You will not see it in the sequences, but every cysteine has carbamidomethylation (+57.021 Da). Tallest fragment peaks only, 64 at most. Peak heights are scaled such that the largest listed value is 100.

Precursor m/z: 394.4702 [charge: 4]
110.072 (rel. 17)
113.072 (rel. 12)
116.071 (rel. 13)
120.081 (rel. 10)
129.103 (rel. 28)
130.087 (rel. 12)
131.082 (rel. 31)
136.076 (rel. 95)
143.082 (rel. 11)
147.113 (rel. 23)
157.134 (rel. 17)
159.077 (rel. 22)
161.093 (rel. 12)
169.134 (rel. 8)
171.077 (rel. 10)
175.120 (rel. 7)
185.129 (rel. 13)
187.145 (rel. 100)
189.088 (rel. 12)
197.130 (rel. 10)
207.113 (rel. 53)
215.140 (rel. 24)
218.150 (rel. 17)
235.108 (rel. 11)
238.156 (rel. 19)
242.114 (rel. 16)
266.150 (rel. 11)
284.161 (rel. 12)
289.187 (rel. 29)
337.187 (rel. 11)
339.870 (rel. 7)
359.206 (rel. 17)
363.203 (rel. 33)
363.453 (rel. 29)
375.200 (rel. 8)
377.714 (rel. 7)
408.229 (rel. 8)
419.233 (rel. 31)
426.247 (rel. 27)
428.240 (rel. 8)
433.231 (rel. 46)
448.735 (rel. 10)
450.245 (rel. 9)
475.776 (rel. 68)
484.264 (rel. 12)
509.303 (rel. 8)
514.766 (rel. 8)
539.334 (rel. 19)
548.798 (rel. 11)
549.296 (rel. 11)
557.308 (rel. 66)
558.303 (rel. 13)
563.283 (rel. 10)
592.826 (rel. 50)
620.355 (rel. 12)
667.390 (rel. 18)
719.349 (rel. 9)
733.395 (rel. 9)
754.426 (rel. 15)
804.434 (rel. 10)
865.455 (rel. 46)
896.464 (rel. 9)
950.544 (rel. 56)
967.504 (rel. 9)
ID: ASTIAYLTSQLHAAK
Match probability: 99%
Share of listed intensity explained: 68%
Species: Homo sapiens
Precursor neutral mass: 1573.852 Da
Peak annotations:
| m/z | ion |
|---|---|
| 110.072 | imm H |
| 129.103 | y1-H2O |
| 130.087 | y1-NH3 |
| 131.082 | a2 |
| 136.076 | imm Y |
| 143.082 | internal AA |
| 147.113 | y1 |
| 157.134 | internal IA-CO |
| 159.077 | b2 |
| 161.093 | internal ST-CO |
| 171.077 | internal ST-H2O |
| 185.129 | internal IA |
| 187.145 | internal TI-CO |
| 189.088 | internal ST |
| 197.130 | internal TI-H2O |
| 207.113 | internal AY-CO |
| 215.140 | internal TI |
| 218.150 | y2 |
| 235.108 | internal AY |
| 242.114 | b3-H2O |
| 289.187 | y3 |
| 377.714 | y7++ |
| 419.233 | y8-H2O++ |
| 426.247 | y4 |
| 428.240 | y8++ |
| 450.245 | internal QLHA |
| 475.776 | y9-H2O++ |
| 539.334 | y5 |
| 557.308 | y10-H2O++ |
| 592.826 | y11-H2O++ |
| 667.390 | y6 |
| 754.426 | y7 |
| 950.544 | y9-H2O |

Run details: organism=Homo sapiens. Protease for the digest: trypsin. Peptide fragmentation: HCD.